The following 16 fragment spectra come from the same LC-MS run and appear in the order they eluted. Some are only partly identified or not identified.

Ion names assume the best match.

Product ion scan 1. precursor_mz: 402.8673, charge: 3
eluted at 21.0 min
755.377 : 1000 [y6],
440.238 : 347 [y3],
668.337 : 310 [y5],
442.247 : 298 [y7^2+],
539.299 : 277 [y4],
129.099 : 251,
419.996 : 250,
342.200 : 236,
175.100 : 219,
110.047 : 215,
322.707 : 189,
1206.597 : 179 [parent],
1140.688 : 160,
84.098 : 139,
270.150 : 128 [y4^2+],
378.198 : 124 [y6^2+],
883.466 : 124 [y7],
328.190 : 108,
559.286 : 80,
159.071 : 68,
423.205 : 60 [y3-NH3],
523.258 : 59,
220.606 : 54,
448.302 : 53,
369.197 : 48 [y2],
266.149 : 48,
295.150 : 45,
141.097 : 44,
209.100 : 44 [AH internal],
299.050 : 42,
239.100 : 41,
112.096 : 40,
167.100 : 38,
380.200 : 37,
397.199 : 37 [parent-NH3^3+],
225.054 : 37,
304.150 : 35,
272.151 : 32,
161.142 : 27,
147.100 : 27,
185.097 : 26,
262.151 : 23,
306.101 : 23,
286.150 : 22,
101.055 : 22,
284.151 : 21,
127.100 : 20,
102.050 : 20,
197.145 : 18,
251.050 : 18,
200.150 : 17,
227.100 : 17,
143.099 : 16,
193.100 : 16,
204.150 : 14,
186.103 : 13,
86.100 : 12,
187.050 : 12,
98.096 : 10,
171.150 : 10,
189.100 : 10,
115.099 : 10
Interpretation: DAHKSEVAH(+57.02)R (70%)
Precursor neutral mass: 1205.580 Da

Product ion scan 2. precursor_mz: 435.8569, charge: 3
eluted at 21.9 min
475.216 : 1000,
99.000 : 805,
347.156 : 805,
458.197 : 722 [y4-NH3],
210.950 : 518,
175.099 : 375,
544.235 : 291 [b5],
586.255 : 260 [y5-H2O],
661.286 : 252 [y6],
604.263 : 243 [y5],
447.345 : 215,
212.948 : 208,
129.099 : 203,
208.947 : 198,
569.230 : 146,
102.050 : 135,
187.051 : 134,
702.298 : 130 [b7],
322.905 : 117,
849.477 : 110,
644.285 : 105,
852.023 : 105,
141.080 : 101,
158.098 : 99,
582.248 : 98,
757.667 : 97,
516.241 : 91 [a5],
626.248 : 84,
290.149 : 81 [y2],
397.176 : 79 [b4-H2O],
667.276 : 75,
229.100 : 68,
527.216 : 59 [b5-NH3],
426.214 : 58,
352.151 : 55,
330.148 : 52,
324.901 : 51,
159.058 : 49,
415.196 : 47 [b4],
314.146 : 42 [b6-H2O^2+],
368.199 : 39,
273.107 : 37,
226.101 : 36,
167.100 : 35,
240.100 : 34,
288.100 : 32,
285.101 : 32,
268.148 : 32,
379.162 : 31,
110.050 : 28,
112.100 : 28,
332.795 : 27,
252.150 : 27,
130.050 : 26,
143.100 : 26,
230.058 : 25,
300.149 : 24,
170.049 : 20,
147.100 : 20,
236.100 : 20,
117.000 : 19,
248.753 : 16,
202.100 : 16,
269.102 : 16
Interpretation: (+57.02)-GDKGETGEQGDR (35%)
Precursor neutral mass: 1304.549 Da

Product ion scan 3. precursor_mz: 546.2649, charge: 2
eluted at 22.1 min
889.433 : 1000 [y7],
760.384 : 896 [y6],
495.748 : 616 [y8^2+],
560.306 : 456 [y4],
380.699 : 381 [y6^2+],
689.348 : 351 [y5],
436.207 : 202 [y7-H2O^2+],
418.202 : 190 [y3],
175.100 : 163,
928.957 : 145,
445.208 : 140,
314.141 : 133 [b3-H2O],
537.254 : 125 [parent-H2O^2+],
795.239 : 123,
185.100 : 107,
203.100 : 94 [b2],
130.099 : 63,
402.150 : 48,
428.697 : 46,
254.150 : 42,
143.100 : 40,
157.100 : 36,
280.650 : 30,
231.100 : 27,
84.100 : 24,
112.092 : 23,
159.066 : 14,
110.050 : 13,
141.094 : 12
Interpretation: TTEAEK(+14.02)NER (90%)
Modifications: methylation on K6
Monoisotopic mass: 1090.5255 Da
Precursor neutral mass: 1090.515 Da

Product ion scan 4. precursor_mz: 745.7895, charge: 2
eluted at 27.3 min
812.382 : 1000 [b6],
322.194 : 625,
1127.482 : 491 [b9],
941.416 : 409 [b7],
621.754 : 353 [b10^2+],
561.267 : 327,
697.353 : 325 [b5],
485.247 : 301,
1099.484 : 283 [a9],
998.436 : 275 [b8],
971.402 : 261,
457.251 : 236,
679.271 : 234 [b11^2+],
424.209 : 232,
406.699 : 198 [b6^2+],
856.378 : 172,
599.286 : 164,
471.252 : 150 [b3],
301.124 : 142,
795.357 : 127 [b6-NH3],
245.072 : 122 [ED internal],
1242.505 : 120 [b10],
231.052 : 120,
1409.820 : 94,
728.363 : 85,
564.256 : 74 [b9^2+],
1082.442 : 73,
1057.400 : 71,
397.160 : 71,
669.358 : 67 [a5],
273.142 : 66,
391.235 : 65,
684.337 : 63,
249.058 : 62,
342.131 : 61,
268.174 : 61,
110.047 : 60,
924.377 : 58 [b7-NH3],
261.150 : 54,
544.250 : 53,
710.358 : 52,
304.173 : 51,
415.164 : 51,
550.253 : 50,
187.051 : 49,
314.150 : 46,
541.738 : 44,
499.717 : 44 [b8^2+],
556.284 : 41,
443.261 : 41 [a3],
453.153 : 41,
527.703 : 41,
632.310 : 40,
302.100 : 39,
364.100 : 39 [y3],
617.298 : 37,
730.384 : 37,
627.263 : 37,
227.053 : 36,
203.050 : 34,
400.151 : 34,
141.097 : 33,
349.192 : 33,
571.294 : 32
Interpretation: (+57.02)-KREPEDEGEDDD (30%); or KRE(+57.02)PEDEGEDDD (30%); or KREPE(+57.02)DEGEDDD (5%)
The doubt is over which residue is modified.
Precursor neutral mass: 1489.564 Da

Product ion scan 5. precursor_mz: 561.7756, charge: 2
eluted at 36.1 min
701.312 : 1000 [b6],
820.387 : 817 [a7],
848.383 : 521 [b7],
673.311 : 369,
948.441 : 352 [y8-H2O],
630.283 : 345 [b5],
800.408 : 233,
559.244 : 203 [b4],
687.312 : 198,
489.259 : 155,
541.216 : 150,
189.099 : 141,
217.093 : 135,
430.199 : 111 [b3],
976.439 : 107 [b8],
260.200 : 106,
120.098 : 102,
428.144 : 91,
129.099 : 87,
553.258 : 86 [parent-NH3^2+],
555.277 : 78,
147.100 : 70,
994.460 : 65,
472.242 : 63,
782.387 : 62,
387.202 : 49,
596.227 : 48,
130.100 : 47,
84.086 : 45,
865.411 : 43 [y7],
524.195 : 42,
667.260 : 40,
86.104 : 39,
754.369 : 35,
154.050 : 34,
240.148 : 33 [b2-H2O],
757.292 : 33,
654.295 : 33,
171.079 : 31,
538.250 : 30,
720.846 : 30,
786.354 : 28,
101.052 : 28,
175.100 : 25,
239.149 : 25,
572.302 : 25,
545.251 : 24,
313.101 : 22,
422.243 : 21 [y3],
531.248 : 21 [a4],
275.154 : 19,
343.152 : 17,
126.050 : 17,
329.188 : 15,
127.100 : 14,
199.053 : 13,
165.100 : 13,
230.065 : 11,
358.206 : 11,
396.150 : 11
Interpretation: RTD(+57.02)EAAFQK (55%); or (+57.02)-RTDEAAFQK (15%); or RTDE(+57.02)AAFQK (5%)
The doubt is over which residue is modified.
Precursor neutral mass: 1121.537 Da

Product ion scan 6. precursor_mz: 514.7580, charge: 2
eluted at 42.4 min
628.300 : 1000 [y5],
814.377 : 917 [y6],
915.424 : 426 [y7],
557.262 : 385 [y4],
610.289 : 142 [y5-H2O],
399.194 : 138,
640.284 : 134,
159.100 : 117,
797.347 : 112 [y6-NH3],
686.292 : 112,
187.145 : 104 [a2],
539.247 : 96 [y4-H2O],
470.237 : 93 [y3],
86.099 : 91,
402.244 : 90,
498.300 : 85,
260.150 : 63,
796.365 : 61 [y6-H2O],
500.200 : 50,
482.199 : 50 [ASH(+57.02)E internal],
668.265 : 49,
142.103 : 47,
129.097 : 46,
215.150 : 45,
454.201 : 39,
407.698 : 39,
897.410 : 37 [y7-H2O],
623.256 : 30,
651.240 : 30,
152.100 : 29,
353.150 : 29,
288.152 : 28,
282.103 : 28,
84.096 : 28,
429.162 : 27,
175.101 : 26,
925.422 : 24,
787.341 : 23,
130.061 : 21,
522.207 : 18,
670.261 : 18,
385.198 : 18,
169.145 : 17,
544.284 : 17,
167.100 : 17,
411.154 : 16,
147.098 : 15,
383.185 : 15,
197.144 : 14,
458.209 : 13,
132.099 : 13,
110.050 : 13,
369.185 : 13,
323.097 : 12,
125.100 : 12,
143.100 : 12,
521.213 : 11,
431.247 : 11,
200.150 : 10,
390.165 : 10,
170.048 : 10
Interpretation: LTWASH(+57.02)EK (60%); or LTWASHE(+57.02)K (15%)
The doubt is over which residue is modified.
Precursor neutral mass: 1027.501 Da

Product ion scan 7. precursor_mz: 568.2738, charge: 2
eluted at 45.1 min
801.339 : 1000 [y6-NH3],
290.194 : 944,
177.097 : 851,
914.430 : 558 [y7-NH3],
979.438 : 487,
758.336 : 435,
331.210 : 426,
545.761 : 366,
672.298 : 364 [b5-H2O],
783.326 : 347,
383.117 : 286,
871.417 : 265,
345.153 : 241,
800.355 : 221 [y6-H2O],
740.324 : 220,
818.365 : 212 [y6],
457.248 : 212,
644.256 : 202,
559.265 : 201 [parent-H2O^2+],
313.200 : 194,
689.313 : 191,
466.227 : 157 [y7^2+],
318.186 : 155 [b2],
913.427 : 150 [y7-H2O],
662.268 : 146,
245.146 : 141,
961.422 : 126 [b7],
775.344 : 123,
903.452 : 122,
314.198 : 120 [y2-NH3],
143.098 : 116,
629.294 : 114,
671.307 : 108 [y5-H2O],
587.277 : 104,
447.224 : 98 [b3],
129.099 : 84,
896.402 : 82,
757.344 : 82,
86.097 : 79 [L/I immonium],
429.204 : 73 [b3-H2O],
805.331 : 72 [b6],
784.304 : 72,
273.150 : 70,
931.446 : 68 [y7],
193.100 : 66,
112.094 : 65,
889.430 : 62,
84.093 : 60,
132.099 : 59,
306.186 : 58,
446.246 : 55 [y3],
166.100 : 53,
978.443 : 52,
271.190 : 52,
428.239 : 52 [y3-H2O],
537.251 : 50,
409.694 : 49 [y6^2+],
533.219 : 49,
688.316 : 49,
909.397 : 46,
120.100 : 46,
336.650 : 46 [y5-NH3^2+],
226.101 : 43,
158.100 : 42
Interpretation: (+57.02)-FLENEDRR (70%)
Precursor neutral mass: 1134.533 Da

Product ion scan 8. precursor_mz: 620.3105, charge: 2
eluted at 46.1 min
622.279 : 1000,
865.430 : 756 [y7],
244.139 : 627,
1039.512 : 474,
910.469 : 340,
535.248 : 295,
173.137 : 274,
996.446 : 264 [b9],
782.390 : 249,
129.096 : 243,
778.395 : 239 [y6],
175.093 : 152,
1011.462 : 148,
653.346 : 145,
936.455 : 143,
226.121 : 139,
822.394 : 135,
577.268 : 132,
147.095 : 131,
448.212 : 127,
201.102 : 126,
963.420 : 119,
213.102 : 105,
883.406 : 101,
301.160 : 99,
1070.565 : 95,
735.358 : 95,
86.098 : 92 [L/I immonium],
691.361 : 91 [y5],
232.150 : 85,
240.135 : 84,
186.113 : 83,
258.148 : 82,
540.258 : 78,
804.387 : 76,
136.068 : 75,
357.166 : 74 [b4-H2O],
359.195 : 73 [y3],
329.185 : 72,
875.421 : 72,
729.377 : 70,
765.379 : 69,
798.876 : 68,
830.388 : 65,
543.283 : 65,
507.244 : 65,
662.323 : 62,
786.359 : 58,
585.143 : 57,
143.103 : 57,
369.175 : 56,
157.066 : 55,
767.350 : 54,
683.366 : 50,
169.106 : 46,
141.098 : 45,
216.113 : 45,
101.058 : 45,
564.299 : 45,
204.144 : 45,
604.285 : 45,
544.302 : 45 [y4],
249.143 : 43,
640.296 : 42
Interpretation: SSSISSFK(+57.02)DPK (55%); or SSSISSFKD(+57.02)PK (5%)
The doubt is over which residue is modified.
Precursor neutral mass: 1238.606 Da

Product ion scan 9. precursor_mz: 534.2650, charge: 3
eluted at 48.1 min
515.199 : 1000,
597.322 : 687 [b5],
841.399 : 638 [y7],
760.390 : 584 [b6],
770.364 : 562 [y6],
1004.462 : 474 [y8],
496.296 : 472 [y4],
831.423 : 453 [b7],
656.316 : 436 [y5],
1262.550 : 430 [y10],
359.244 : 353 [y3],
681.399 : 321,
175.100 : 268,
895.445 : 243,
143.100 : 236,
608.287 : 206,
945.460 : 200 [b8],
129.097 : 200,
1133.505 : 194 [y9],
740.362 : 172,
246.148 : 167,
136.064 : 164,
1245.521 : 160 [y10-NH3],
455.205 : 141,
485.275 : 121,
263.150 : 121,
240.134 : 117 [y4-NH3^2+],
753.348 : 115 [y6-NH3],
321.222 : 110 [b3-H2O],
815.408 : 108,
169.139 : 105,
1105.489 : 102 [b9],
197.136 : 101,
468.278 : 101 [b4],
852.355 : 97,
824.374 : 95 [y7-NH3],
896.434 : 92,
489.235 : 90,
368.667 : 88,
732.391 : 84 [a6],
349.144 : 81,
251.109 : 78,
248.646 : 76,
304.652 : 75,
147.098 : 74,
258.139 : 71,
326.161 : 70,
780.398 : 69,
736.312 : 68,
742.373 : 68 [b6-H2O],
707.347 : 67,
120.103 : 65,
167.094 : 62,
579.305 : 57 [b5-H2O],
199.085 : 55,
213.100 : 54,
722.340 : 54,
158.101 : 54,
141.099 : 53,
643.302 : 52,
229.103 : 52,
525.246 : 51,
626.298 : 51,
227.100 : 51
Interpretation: K(+14.02)PVEEYANC(+57.02)HLAR (60%); or KPVE(+14.02)EYANC(+57.02)HLAR (10%)
The doubt is over which residue is modified.
Precursor neutral mass: 1599.773 Da

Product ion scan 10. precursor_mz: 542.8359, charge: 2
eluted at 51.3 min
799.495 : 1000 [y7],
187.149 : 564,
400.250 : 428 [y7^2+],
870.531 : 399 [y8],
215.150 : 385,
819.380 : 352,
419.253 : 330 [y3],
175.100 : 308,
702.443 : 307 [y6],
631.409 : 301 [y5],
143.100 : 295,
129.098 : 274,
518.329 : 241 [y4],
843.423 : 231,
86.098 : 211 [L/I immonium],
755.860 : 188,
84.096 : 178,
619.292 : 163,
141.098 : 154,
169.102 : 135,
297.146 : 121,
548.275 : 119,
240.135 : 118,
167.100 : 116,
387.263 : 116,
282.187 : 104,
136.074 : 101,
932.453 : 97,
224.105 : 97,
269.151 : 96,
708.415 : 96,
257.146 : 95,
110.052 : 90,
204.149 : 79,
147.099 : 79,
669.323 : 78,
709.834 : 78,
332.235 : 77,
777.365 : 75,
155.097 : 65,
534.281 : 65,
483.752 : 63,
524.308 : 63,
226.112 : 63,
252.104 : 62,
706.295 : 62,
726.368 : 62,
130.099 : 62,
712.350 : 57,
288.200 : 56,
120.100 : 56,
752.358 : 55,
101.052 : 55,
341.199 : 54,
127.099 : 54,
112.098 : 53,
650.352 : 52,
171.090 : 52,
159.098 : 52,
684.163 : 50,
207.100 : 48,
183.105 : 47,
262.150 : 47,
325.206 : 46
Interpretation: TIAPALVSK(+57.02)K (70%)
Precursor neutral mass: 1083.657 Da

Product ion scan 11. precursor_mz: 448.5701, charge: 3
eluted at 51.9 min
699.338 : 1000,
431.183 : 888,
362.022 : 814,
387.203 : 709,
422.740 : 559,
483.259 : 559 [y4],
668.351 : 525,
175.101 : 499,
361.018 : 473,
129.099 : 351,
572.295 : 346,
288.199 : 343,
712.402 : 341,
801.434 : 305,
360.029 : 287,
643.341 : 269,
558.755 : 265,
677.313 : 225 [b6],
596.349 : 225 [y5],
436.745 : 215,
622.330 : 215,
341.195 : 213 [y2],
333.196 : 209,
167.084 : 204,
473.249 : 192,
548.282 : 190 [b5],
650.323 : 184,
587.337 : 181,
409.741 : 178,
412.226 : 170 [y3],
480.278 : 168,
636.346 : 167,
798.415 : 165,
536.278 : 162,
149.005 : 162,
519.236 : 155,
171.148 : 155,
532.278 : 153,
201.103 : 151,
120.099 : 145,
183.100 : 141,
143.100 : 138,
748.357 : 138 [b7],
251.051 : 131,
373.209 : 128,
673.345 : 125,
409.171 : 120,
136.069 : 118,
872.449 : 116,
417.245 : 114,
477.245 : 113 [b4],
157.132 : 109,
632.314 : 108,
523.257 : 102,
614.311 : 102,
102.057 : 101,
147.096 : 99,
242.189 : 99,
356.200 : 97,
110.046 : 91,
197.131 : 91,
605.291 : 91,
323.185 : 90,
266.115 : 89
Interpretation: KSNFAEALAAH(+57.02)K (40%)
Precursor neutral mass: 1342.688 Da

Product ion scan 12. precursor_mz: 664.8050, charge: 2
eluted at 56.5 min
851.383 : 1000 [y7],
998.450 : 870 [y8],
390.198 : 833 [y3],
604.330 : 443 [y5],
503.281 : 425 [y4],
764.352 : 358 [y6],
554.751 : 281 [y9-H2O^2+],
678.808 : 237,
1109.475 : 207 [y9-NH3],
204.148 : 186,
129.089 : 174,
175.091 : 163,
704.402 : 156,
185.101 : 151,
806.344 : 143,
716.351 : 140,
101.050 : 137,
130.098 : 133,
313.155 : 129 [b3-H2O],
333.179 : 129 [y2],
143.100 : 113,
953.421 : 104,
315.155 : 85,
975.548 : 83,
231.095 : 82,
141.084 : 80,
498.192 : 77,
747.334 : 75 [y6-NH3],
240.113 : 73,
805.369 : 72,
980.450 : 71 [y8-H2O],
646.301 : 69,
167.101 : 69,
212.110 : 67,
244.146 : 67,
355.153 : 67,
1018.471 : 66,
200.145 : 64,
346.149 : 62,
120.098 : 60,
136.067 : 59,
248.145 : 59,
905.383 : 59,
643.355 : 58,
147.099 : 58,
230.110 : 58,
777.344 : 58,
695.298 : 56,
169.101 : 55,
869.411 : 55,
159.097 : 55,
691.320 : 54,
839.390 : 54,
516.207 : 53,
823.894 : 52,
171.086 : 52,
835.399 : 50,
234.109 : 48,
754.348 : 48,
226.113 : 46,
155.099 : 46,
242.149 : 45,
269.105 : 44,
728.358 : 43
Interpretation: TTQFSC(+57.02)TLGE(+57.02)K (70%)
Precursor neutral mass: 1327.595 Da

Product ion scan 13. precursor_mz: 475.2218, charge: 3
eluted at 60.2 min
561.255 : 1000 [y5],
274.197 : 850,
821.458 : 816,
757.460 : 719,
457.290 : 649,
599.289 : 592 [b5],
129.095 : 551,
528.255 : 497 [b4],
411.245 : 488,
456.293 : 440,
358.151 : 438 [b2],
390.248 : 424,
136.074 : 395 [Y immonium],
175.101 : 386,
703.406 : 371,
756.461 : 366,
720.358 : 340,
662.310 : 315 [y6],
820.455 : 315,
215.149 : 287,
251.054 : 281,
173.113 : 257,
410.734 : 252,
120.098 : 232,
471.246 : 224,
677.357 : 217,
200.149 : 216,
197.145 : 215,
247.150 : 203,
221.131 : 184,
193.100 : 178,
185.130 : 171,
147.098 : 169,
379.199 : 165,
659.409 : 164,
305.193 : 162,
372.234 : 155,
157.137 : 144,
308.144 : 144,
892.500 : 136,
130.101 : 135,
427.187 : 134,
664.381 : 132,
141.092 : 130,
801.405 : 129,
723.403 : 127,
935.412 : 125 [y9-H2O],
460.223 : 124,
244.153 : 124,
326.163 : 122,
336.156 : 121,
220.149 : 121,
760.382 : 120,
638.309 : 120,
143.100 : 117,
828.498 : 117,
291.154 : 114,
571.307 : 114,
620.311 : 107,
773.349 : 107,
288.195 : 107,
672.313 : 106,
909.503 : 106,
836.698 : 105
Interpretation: YH(+57.02)LGAYTGDDVR (25%); or (+57.02)-YHLGAYTGDDVR (15%)
The doubt is over which residue is modified.
Precursor neutral mass: 1422.644 Da

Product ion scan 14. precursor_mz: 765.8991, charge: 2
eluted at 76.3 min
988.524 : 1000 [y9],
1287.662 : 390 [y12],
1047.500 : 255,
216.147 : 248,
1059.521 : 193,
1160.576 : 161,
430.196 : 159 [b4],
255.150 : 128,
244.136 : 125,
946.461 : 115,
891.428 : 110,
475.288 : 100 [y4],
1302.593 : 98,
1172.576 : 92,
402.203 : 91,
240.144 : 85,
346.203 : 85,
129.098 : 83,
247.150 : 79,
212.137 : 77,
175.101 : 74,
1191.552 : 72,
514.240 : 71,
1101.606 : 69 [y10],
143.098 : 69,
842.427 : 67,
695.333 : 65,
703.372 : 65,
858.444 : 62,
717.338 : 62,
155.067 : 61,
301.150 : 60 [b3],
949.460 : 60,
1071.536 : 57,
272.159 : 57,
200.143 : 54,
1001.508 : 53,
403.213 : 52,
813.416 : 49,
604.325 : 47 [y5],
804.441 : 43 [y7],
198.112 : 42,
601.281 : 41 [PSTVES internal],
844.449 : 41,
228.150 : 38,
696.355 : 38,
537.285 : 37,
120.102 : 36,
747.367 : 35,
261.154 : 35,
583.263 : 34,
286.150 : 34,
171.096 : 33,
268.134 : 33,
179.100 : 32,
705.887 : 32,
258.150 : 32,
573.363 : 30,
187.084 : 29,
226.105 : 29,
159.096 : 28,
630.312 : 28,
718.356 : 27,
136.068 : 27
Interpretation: (+57.02)-SVGELPSTVESLQK (75%)
Precursor neutral mass: 1529.784 Da

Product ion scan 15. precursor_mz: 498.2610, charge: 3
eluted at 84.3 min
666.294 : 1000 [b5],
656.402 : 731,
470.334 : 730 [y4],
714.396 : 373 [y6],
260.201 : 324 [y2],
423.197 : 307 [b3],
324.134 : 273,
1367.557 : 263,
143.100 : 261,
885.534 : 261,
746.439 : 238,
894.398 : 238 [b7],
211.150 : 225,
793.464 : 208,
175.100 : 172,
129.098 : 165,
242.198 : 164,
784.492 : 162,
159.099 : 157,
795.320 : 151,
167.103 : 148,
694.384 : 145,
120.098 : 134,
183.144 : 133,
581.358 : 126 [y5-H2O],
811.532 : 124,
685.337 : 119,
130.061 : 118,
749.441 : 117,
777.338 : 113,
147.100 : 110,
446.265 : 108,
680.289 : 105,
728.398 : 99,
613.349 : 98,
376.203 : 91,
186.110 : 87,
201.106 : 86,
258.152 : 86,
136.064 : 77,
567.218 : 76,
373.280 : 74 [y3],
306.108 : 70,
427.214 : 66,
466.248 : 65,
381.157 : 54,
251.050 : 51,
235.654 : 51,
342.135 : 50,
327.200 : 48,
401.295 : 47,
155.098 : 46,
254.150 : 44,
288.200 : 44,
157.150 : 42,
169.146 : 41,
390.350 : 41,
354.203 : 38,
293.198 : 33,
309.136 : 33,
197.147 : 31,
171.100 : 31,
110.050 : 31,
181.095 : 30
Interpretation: (+57.02)-VEHWGLDEPLLK (60%); or VEH(+57.02)WGLDEPLLK (10%)
The doubt is over which residue is modified.
Precursor neutral mass: 1491.761 Da

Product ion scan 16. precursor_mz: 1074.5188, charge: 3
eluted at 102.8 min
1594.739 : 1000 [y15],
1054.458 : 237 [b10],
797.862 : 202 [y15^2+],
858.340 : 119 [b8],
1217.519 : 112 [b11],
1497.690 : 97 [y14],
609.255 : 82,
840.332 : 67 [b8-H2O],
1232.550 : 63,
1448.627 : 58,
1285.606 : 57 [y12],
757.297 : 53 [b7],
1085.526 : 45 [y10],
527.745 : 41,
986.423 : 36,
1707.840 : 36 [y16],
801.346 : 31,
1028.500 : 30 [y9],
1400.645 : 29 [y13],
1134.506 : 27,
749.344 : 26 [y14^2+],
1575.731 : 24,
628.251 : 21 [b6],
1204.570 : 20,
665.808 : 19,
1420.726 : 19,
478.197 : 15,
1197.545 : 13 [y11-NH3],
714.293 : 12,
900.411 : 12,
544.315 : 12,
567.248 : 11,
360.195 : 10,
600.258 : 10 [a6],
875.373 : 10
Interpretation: (+57.02)-SPEEGAETPVYLALLPPDAEGPHGQFVSEK (35%)
Precursor neutral mass: 3220.535 Da

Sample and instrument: Organism: Homo sapiens. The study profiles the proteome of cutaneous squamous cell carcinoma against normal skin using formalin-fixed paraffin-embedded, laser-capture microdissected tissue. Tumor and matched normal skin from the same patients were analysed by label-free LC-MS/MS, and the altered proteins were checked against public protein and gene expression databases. The peptides come from proteins digested with trypsin. Mass spectrometer: LTQ Orbitrap.